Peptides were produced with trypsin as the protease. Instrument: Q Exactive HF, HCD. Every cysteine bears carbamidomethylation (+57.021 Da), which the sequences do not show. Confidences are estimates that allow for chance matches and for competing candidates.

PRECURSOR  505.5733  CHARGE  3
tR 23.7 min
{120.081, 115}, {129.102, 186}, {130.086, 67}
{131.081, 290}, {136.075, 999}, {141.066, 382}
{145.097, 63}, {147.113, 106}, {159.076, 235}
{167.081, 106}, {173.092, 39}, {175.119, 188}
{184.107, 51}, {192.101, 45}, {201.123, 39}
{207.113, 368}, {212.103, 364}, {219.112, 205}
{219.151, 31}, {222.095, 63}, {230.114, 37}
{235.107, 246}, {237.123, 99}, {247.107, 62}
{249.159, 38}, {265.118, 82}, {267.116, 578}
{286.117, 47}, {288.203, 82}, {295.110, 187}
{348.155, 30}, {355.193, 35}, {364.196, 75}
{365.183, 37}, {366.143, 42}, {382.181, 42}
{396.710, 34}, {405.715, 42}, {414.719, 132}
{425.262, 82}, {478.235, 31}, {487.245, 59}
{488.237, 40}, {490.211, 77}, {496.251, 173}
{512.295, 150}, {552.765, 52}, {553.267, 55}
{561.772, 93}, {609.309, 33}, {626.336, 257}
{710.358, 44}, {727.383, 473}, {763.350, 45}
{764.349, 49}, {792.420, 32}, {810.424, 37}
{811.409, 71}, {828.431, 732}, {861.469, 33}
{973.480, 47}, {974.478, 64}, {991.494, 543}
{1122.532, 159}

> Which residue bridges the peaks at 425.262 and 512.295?
The difference is 87.033, which corresponds to serine (S), residue mass 87.032.

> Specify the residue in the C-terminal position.
Arginine [R].

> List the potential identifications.
GTAYMYTTNSHLR - 99%

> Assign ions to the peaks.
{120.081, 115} [unknown], {129.102, 186} [unknown], {130.086, 67} [unknown]
{131.081, 290} [a2], {136.075, 999} [immonium Y], {141.066, 382} [b2-H2O]
{145.097, 63} [internal-TA-CO], {147.113, 106} [unknown], {159.076, 235} [b2]
{167.081, 106} [unknown], {173.092, 39} [internal-TA], {175.119, 188} [y1]
{184.107, 51} [unknown], {192.101, 45} [unknown], {201.123, 39} [unknown]
{207.113, 368} [internal-AY-CO], {212.103, 364} [b3-H2O], {219.112, 205} [unknown]
{219.151, 31} [unknown], {222.095, 63} [unknown], {230.114, 37} [b3]
{235.107, 246} [internal-AY], {237.123, 99} [internal-YT-CO], {247.107, 62} [internal-YT-H2O]
{249.159, 38} [unknown], {265.118, 82} [internal-YT], {267.116, 578} [internal-YM-CO]
{286.117, 47} [unknown], {288.203, 82} [y2], {295.110, 187} [internal-YM]
{348.155, 30} [unknown], {355.193, 35} [y6-H2O 2+], {364.196, 75} [y6 2+]
{365.183, 37} [unknown], {366.143, 42} [unknown], {382.181, 42} [unknown]
{396.710, 34} [unknown], {405.715, 42} [y7-H2O 2+], {414.719, 132} [y7 2+]
{425.262, 82} [y3], {478.235, 31} [unknown], {487.245, 59} [y8-H2O 2+]
{488.237, 40} [unknown], {490.211, 77} [unknown], {496.251, 173} [y8 2+]
{512.295, 150} [y4], {552.765, 52} [y9-H2O 2+], {553.267, 55} [y9-H2O 2+ M+1]
{561.772, 93} [y9 2+], {609.309, 33} [y5-NH3], {626.336, 257} [y5]
{710.358, 44} [y6-NH3], {727.383, 473} [y6], {763.350, 45} [unknown]
{764.349, 49} [unknown], {792.420, 32} [unknown], {810.424, 37} [y7-H2O]
{811.409, 71} [y7-NH3], {828.431, 732} [y7], {861.469, 33} [unknown]
{973.480, 47} [y8-H2O], {974.478, 64} [unknown], {991.494, 543} [y8]
{1122.532, 159} [y9]

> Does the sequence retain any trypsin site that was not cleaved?
No missed cleavages.